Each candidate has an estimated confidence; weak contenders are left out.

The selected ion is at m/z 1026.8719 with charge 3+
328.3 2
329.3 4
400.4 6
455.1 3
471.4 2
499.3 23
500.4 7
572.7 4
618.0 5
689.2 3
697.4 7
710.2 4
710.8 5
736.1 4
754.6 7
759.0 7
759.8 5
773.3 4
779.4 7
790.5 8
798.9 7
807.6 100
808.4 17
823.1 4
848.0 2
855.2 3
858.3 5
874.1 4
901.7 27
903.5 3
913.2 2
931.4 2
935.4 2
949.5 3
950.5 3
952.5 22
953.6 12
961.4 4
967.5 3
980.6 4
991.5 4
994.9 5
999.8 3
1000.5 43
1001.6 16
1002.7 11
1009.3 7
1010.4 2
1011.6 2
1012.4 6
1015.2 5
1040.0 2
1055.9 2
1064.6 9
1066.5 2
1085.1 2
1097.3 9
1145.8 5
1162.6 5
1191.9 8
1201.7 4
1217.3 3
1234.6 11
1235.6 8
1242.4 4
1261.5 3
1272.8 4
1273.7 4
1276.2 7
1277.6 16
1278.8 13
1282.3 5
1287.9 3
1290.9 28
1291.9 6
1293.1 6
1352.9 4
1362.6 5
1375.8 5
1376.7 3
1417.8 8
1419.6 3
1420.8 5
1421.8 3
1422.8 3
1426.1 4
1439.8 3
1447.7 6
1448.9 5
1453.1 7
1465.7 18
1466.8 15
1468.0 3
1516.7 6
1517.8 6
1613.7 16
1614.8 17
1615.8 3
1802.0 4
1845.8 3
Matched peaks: 689.2 [y6]; 790.5 [y7]; 903.5 [y8]; 1000.5 [y9]; 1234.6 [y11]; 1362.6 [y13]; 1419.6 [y14]; 1516.7 [y15]; 759.0 [y15++]; 1613.7 [y16]; 807.6 [y16++]; 901.7 [y18++]; 1290.9 [y26++]; 1375.8 [y28++]; 329.3 [b1]; 499.3 [b3]; 697.4 [b5]; 952.5 [b8]; 1162.6 [b10]; 1277.6 [b11]; 1465.7 [b13]; 1040.0 [b20++]; 1447.7 [b13-H2O]; 471.4 [a3]; 500.4 [b3 M+1]; 953.6 [b8 M+1]; 1001.6 [y9 M+1]; 1235.6 [y11 M+1]; 1278.8 [b11 M+1]; 1448.9 [b13-H2O M+1]; 1466.8 [b13 M+1]; 1517.8 [y15 M+1]; 1614.8 [y16 M+1]
Peptide: [TMT6plex]-VAVPTGPTPLDSTPPGGAPHPLTGQEEAR, probability 99%
Mods: a TMT 6/10/11-plex tag on the N-terminus
Calculated monoisotopic mass: 3077.5985 Da
Precursor error: -1.5 ppm
Explained intensity: 61%
Cleavages seen: 15 of 28
Taxon: Homo sapiens
Observed mass: 3077.594 Da

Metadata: Sample origin: Homo sapiens. Recorded for this sample: fraction: 2. Digestion: trypsin. Spectra were acquired by CID fragmentation; the instrument was Orbitrap Fusion Lumos. Fragment m/z values are accurate only to about 0.5.